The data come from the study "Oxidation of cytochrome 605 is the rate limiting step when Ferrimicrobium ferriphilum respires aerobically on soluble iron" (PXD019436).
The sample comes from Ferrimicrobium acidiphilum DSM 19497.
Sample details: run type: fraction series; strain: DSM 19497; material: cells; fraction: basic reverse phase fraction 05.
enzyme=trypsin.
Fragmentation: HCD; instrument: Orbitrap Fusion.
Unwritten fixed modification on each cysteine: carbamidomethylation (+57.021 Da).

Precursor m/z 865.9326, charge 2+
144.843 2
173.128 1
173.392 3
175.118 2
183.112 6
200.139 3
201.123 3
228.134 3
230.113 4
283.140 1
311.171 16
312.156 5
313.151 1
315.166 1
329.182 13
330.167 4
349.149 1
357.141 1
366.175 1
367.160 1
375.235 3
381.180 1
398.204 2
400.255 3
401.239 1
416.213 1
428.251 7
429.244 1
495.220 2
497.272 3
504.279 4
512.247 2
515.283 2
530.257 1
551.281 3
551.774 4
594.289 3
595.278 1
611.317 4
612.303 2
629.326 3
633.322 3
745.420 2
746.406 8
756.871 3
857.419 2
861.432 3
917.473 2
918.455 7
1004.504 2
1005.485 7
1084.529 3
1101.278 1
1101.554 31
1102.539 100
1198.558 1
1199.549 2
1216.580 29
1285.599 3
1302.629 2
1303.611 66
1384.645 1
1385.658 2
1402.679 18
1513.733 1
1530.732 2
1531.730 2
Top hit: VTQVSNPSGDLQ[Deamidated]ESIR, 0.99
Mods: deamidation on Q12 | Chemical formula: C71H119N21O29 | Precursor mass error: +1.4 ppm | Explained intensity: 84% | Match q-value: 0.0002
Peak assignments: a2+ at 173.128 | y1+ at 175.118 | b2-H2O+ at 183.112 | internal QV-CO at 200.139 | b2+ at 201.123 | internal QV at 228.134 | internal TQ at 230.113 | b3-H2O+ at 311.171 | b3-NH3+ at 312.156 | internal QVS at 315.166 | b3+ at 329.182 | internal ESI at 330.167 | internal PSGD at 357.141 | y3+ at 375.235 | internal VSNP at 398.204 | a4+ at 400.255 | internal TQVS at 416.213 | b4+ at 428.251 | b5-H2O+ at 497.272 | y4+ at 504.279 | b5+ at 515.283 | y10++ at 551.774 | b6-H2O+ at 611.317 | b6-NH3+ at 612.303 | b6+ at 629.326 | y5+ at 633.322 | y6+ at 746.406 | y14-H2O++ at 756.871 | prec-NH3++ at 857.419 | y7+ at 861.432 | y8+ at 918.455 | y9+ at 1005.485 | y10-H2O+ at 1084.529 | y10+ at 1102.539 | y11-NH3+ at 1199.549 | y11+ at 1216.580 | y12-H2O+ at 1285.599 | y12+ at 1303.611 | y13-NH3+ at 1385.658 | y13+ at 1402.679 | y14+ at 1530.732 | y14+ M+1 at 1531.730